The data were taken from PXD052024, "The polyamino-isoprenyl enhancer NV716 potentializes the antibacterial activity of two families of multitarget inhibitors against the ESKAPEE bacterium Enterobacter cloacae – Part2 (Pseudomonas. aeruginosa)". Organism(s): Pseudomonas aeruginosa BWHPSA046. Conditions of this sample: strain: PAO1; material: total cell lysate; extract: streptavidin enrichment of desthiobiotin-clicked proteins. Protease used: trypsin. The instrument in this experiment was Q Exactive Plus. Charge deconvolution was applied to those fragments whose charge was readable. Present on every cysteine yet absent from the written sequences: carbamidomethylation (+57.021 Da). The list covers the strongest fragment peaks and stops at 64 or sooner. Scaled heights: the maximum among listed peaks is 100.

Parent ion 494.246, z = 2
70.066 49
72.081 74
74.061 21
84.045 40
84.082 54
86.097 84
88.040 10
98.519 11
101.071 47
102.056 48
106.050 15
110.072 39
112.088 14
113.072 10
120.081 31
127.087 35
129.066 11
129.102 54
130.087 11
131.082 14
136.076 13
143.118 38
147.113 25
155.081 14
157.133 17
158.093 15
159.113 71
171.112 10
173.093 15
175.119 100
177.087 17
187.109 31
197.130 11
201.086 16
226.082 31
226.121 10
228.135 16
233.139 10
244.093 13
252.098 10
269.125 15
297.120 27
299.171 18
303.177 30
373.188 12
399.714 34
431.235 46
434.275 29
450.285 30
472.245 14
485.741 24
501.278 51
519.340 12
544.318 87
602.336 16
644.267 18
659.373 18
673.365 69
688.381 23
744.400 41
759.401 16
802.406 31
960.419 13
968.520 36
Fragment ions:
175.119 y1 +R
303.177 y2 +Q
431.235 y3 +Q
544.318 y4 +L
673.365 y5 +E
744.400 y6 +A
244.093 b2 +EN
158.093 y1-NH3
226.082 b2-H2O
297.120 b3-H2O
102.056 a1
84.045 imm. E-H2O
86.097 imm. L/I
101.071 imm. Q
112.088 imm. R-NH3
Peptide: ENAELQQR (prob. 99%)
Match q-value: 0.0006 | Measured neutral mass: 986.477 Da